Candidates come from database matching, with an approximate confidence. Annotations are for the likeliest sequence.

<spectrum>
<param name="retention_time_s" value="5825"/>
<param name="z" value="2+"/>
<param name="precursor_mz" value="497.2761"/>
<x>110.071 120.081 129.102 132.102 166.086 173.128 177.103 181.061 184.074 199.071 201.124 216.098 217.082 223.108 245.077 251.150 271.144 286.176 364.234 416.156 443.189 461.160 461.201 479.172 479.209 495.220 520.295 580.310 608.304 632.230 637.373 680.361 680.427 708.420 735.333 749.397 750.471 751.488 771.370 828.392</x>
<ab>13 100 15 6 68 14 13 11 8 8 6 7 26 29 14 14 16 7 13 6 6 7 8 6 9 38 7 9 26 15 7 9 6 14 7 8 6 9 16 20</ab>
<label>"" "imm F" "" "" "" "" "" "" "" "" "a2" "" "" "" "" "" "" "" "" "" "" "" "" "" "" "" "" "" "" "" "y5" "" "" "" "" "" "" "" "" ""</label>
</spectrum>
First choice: LDAGKLFMV
ID confidence: 35%
Alternatives: NEIKIFMV - 20%; anything else - 45%
The evidence is split between these peptides.
Apparently also in the isolation window: DEIHLYGF/2 at m/z 497.24, with y1 166.086, y2 223.108, b2 245.077, b4 495.220, b5 608.304, y6 749.397, b6 771.370, b7 828.392

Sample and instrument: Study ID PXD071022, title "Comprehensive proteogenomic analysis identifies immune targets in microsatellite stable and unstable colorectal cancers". The sample was prepared from Homo sapiens. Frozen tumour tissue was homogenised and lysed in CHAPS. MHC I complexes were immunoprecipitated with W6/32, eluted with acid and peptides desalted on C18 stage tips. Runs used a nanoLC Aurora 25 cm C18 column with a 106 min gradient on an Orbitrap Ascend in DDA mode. Conditions of this sample: material: primary tumor tissue (large intestine); clinical group: colorectal adenocarcinoma; extract: HLA class I peptides (W6/32 immunoprecipitation). A protease was not used on the sample before the peptides were measured. Instrument = Orbitrap Ascend.